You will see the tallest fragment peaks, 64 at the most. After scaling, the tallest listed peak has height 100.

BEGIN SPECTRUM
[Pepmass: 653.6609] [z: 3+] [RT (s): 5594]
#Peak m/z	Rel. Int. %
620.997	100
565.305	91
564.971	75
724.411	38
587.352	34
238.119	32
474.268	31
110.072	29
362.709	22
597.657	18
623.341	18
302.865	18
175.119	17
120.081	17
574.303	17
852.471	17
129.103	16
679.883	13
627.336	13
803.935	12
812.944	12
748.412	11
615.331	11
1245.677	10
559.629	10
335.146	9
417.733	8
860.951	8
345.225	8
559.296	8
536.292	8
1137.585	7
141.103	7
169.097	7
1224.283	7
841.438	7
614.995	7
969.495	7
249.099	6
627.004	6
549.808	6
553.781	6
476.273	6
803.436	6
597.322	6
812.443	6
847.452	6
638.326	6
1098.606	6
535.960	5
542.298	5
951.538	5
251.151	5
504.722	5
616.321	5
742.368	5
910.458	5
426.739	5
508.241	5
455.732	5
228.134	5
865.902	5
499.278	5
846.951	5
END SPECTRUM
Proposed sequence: APS(ph)QHIFFVQHIEAVR, probability 99%
Formula: C87H132N25O25P
Share of listed intensity explained: 57%
Bonds covered: 13 of 15
Organism: Homo sapiens
Measured neutral mass: 1957.961 Da
Peak assignments:
175.119	y1
345.225	y3
474.268	y4
587.352	y5
724.411	y6
362.709	y6^2
852.471	y7
426.739	y7^2
951.538	y8
476.273	y8^2
1098.606	y9
549.808	y9^2
1245.677	y10
623.341	y10^2
679.883	y11^2
748.412	y12^2
812.443	y13^2
169.097	b2
504.722	b8^2
417.733	y7-H2O^2
803.436	y13-H2O^2
803.935	y13-NH3^2
846.951	y14-H3PO4^2
238.119	b3-H3PO4
616.321	b6-H3PO4
910.458	b8-H3PO4
455.732	b8-H3PO4^2
1137.585	b10-H3PO4
141.103	a2
620.997	parent-H3PO4^3
228.134	int. VQ
251.151	int. HI
110.072	Imm-H
120.081	Imm-F
847.452	y14-H3PO4^2 13C

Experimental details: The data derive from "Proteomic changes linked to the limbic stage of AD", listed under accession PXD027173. Taxon: Homo sapiens. Cryostat sections lysed in SDS/DTT, alkylated, ethanol precipitated; lysines chemically acetylated with NAS-d3 for global/acetylome, or Fe(III)-IMAC phosphopeptide enrichment; tryptic digestion; nanoLC C18 on Q Exactive HF-X, top20 or top15 DDA. Sample details: material: brain tissue, entorhinal cortex; clinical group: Alzheimer's disease (Braak stage III-IV); extract: Fe(III)-IMAC phosphopeptide enrichment. The peptides come from proteins digested with trypsin. Fragmentation was carried out by HCD.